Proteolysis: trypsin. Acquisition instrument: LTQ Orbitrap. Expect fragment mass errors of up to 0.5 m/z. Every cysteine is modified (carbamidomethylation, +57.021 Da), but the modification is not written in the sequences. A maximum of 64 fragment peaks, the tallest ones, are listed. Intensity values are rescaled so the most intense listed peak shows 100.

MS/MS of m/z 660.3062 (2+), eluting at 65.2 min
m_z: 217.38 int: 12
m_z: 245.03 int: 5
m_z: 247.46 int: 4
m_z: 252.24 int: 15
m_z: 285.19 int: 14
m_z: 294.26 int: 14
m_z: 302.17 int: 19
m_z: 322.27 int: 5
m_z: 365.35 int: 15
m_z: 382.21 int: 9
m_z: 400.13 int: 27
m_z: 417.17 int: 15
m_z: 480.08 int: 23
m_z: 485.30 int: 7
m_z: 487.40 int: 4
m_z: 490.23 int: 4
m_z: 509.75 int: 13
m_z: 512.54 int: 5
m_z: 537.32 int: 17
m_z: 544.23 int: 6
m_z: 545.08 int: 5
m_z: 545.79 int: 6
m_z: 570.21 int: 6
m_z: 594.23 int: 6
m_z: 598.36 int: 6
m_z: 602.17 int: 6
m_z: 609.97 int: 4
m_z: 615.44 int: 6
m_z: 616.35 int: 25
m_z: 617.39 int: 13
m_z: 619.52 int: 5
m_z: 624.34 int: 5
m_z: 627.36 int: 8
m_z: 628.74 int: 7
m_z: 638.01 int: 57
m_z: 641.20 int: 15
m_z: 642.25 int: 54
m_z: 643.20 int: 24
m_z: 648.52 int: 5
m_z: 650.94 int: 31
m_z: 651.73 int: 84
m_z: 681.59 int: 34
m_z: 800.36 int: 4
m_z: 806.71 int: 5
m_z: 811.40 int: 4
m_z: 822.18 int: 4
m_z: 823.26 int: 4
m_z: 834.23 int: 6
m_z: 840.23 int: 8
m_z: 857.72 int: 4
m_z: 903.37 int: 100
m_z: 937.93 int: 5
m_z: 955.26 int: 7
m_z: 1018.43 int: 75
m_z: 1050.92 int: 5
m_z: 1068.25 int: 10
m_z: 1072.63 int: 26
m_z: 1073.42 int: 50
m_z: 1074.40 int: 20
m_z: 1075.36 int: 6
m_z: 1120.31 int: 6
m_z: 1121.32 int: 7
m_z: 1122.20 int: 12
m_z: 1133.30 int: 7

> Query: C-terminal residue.
The residue is arginine (R).

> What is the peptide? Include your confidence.
WDDPYYDIAR(+6) - very high

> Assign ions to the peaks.
252.24: y(2); 302.17: b(2); 322.27: y(5)++; 365.35: y(3); 400.13: b(3)-NH3; 417.17: b(3); 480.08: y(4); 509.75: y(8)++; 650.94: parent-H2O++; 822.18: b(6)-H2O; 840.23: b(6); 903.37: y(7); 955.26: b(7); 1018.43: y(8); 1068.25: b(8); 1121.32: b(9)-H2O